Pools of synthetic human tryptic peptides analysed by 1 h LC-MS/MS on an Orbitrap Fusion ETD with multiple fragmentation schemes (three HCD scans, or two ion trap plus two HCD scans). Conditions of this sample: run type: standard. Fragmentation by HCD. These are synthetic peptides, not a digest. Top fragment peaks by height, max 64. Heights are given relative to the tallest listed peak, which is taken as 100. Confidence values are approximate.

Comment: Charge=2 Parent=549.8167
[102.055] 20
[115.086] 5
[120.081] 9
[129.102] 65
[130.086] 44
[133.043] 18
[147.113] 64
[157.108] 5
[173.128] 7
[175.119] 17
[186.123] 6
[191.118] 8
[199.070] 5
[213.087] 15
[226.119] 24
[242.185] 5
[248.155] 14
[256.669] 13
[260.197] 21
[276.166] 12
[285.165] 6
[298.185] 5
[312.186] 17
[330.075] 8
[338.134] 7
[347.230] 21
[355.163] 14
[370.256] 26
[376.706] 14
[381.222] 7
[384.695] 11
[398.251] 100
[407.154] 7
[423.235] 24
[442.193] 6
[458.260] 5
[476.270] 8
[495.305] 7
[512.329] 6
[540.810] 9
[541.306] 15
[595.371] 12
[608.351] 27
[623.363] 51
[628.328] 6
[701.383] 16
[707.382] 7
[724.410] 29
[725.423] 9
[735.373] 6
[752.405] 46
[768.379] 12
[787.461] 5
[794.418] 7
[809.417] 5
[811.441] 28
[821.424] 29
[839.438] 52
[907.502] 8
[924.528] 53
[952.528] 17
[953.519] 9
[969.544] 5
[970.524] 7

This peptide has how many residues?
It has 10 residues.

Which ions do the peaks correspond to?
{"147.113": "y(1) +K", "260.197": "y(2) +L", "347.230": "y(3) +S", "476.270": "y(4) +E", "701.383": "y(6) +PQ", "285.165": "b(3) +RGA", "398.251": "b(4) +L", "495.305": "b(5) +P", "248.155": "b(5)++", "623.363": "b(6) +Q", "312.186": "b(6)++", "752.405": "b(7) +E", "376.706": "b(7)++", "839.438": "b(8) +S", "952.528": "b(9) +L", "129.102": "y(1)-H2O", "130.086": "y(1)-NH3", "242.185": "y(2)-H2O", "458.260": "y(4)-H2O", "381.222": "b(4)-NH3", "735.373": "b(7)-NH3", "821.424": "b(8)-H2O", "370.256": "a(4)", "595.371": "a(6)", "724.410": "a(7)", "811.441": "a(8)", "924.528": "a(9)", "540.810": "parent-H2O++", "541.306": "parent-NH3++", "226.119": "int. PQ", "355.163": "int. PQE", "442.193": "int. PQES", "102.055": "imm E"}

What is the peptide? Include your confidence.
RGALPQESLK 99%

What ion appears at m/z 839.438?
It is b(8) at m/z 839.438: the first 8 residues (RGALPQES), charge 1+.

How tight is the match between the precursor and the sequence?
The m/z should be 549.8169 in theory, so the error is -0.4 ppm.